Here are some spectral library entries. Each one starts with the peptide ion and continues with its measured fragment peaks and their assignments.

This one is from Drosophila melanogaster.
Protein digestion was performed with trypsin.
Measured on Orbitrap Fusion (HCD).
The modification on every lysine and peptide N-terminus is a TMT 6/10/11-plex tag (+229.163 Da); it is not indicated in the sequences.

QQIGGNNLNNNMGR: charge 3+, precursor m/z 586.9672
158.09(9) <y1-NH3>
175.12(27) <y1>
212.07(9)
229.09(17) <int(NN)>
230.17(85) <intact tag>
232.14(14) <y2>
277.68(9)
301.24(37)
326.11(12)
329.24(42)
343.14(7) <int(NNN)>
351.14(10)
358.23(36) <b1>
363.18(11) <y3>
375.26(21)
458.29(12) <a2>
477.22(14) <y4>
486.29(100) <b2>
530.31(28)
571.38(14) <a3>
574.24(8) <y5-NH3>
591.27(28) <y5>
599.37(41) <b3>
635.38(9)
642.37(24)
656.39(26) <b4>
688.28(19) <y6-NH3>
705.31(71) <y6>
706.41(9)
713.42(22) <b5>
818.40(15) <y7>
827.46(23) <b6>
843.43(31)
844.44(59)
924.48(8) <b7-NH3>
941.50(24) <b7>
1014.54(9)
1015.54(13)
1017.55(14)
1018.54(10)
Conf.: 0.99